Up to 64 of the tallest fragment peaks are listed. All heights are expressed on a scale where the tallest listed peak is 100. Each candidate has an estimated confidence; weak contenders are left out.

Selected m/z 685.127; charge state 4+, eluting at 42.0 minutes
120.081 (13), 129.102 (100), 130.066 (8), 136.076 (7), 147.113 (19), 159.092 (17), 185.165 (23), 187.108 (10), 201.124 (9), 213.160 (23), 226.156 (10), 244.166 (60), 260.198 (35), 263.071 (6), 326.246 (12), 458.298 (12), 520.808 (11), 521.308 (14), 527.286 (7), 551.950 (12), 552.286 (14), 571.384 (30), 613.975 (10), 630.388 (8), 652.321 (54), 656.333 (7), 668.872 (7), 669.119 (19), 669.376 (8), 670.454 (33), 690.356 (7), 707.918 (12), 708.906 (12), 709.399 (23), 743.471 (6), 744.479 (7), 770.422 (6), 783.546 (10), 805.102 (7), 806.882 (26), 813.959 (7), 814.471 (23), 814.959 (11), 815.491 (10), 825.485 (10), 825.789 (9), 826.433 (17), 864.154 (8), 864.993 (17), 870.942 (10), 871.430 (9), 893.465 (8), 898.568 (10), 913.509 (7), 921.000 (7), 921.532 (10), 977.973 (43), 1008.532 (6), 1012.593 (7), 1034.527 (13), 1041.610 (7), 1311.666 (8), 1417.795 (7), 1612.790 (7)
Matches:
1) DVKPSPVLFRHDFDWDIVLTIPK	0.90
PTMs: none
Calculated mass: 2736.4639 Da
Share of listed intensity explained: 49%
Bond coverage: 9 of 22
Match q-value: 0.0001
Precursor neutral mass: 2736.479 Da
Explained peaks: y1 147.113, y2 244.166, y4 458.298, y5 571.384, y6 670.454, y7 783.546, y8 898.568, b5 527.286, b14 3+ 551.950, b15 3+ 613.975, b16 2+ 977.973, b16 3+ 652.321, b17 2+ 1034.527, y1-H2O 129.102, y2-H2O 226.156, a2 187.108, int. IVL 326.246, imm(F) 120.081, imm(W) 159.092, b14 3+ M+1 552.286

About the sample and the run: The study's record names Nitratidesulfovibrio vulgaris str. Hildenborough and Methanococcus maripaludis S2. Conditions of this sample: treatment: monoculture; material: whole cells; medium: CCMA medium, anaerobic, 37 °C; time: stationary phase. Proteins were cut into peptides with trypsin. MS2 spectra: HCD, acquired on Orbitrap Exploris 480.